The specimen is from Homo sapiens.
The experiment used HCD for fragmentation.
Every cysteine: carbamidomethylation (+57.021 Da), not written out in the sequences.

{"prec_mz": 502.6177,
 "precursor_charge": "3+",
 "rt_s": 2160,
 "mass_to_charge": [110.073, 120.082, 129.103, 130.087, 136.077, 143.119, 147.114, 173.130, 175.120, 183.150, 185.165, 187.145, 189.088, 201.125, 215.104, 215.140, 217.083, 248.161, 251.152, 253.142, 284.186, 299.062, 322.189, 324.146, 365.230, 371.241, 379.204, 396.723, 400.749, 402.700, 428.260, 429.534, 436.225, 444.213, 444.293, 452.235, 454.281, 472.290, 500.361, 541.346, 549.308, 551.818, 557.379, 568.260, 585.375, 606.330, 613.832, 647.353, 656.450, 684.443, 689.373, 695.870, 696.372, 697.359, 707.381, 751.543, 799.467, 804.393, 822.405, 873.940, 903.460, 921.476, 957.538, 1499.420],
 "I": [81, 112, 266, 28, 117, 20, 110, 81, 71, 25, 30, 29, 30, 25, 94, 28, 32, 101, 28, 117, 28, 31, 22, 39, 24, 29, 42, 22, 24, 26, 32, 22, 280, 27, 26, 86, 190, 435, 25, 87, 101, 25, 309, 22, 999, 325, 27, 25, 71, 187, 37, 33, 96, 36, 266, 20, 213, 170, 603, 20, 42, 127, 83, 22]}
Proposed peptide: RTLTLVDTGIGMTK
Confidence: 50%
Close rivals: RTLTIVDTGIGMTK (50%)
Leucine and isoleucine cannot be told apart here.
Precursor neutral mass: 1504.831 Da
Assignments (first sequence): 585.375 (b5), 822.405 (y8), 472.290 (b4), 606.330 (y6), 557.379 (a5), 436.225 (y4), 707.381 (y7), 129.103 (y1-H2O), 799.467 (b7), 454.281 (b4-H2O), 684.443 (b6), 804.393 (y8-H2O), 921.476 (y9), 147.114 (y1), 549.308 (y5), 248.161 (y2), 215.104 (internal-VD), 452.235 (y9-H2O++), 957.538 (b9), 656.450 (a6), 379.204 (y3), 903.460 (y9-H2O), 689.373 (y7-H2O), 217.083 (internal-DT), 189.088 (internal-DT-CO), 371.241 (b3), 187.145 (internal-TL-CO), 215.140 (internal-TL), 130.087 (y1-NH3), 284.186 (b5-H2O++), 444.293 (a4), 402.700 (y8-H2O++)